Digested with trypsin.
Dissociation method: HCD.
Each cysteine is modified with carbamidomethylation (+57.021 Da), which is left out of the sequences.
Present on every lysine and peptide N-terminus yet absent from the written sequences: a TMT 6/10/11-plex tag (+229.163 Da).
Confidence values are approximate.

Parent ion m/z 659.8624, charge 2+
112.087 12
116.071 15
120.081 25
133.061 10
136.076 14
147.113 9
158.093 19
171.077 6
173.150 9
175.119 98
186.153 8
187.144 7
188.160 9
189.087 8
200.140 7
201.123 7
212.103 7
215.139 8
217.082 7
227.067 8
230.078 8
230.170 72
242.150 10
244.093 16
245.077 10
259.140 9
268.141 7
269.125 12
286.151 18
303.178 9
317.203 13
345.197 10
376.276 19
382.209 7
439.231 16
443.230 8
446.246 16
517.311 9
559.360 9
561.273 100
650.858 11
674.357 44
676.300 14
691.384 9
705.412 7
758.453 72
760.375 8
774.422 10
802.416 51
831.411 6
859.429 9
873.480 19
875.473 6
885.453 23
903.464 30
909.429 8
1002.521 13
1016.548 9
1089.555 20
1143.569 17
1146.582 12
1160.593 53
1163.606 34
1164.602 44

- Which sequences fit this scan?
  SEDLQTLQR
Match confidence: confident, 99%
Also possible: none in contention

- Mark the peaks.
    561.27 b3
  175.12 y1
  230.17 intact tag
  758.45 y6
  802.42 b5
  674.36 b4
  903.46 b6
  885.45 b6-H2O
  158.09 y1-NH3
  873.48 y7
  286.15 y2-NH3
  446.25 b2
  1002.52 y8
  317.20 b1
  112.09 R-NH3 immonium
  650.86 parent-H2O(2+)
  242.15 int LQ
  774.42 a5
  245.08 int ED
  303.18 y2
  517.31 y4
  1016.55 b7
  215.14 int TL
  227.07 int ED-H2O
  217.08 int ED-CO
  187.14 int TL-CO
  875.47 a6

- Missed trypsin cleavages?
  None present.

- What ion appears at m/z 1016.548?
  mz=1016.548; ion=b7; description=the first 7 residues (SEDLQTL), charge 1+

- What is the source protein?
  ATP-dependent RNA helicase SUV3 homolog, mitochondrial (Suv3, Q9VN03), residues 475 to 483.

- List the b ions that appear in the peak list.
  b1, b2, b3, b4, b5, b6 and b7.